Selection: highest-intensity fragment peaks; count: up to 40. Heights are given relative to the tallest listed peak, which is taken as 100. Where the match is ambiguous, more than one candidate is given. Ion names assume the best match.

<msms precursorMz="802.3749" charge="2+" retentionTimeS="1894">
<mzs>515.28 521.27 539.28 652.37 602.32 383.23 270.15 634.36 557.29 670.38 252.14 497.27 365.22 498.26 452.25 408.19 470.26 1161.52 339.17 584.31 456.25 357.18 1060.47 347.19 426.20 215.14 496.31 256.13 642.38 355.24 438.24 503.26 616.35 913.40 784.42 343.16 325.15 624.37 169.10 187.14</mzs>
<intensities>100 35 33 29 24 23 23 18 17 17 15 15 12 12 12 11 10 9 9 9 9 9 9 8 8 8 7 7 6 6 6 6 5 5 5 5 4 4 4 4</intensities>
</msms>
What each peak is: 913.40 -> y7 | 1060.47 -> y8 | 1161.52 -> y9 | 426.20 -> b4-NH3
Best hit: GSQK[Acetyl]TFEIDDEHR
Assignment confidence: 80%
Next best: nothing close

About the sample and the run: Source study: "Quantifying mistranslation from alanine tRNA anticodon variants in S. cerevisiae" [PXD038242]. Organism of origin: Saccharomyces cerevisiae. Proteins were subjected to digestion with trypsin. Mass spectrometer: Orbitrap Eclipse. Fragmentation method: HCD.